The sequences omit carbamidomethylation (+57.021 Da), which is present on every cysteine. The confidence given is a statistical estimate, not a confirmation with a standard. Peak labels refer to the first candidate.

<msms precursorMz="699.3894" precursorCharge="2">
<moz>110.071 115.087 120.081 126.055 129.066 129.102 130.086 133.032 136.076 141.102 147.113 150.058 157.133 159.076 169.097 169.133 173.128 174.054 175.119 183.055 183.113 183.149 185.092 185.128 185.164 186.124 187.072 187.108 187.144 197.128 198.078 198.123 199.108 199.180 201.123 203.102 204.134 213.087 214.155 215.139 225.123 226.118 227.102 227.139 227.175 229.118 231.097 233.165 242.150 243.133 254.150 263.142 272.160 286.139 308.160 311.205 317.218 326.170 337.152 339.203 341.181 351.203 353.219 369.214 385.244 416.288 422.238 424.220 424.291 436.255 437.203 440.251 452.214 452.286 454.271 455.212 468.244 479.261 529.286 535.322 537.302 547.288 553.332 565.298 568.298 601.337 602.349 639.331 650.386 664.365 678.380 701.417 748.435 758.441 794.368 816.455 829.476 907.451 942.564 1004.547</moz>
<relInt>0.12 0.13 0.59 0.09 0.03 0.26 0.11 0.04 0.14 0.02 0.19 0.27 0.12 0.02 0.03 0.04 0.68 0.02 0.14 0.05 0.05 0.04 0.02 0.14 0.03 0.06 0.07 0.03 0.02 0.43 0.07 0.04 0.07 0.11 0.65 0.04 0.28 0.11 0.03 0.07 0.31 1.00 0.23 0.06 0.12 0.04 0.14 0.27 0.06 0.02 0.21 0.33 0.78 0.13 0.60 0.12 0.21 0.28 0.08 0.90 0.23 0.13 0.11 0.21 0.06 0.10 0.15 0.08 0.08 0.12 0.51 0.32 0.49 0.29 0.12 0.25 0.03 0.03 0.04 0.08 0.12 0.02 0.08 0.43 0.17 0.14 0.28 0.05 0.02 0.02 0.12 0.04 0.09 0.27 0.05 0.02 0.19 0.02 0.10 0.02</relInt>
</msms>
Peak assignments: y1+ = 150.058 | a2+ = 173.128 | b2-H2O+ = 183.113 | b2+ = 201.123 | b3-H2O+ = 254.150 | y2+ = 263.142 | b3+ = 272.160 | int. VPE-H2O = 308.160 | int. VPE = 326.170 | int. PQI = 339.203 | b4+ = 385.244 | int. PEPQ = 452.214 | int. PQII = 452.286 | int. EPQI = 468.244 | b6-H2O+ = 553.332 | int. PEPQI = 565.298 | y5+ = 601.337 | b7-H2O+ = 650.386 | int. PEPQII = 678.380 | b10-H2O+ = 1004.547
Peptide call: SIALSVPEPQIIM, 99%
Modifications: none
Molecular formula: C63H108N14O19S
Calculated monoisotopic mass: 1396.7636 Da
Mass error: +0.5 ppm
Matched intensity: 38%
Bond coverage: 6 of 12
Neutral mass: 1396.764 Da
Order taken from the database: S1-I2, S5-E8, P9-I11

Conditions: Species listed for the study: Spodoptera frugiperda and Trichoplusia ni. Experimental condition: strain: Sf21; material: cells; extract: tryptic peptides, high pH reversed-phase prefractionated; method: MaxQuant Andromeda peak list, HCD FTMS. The digesting enzyme was trypsin. The peak lists were processed by MaxQuant, which moves fragments of known charge to their 1+ m/z.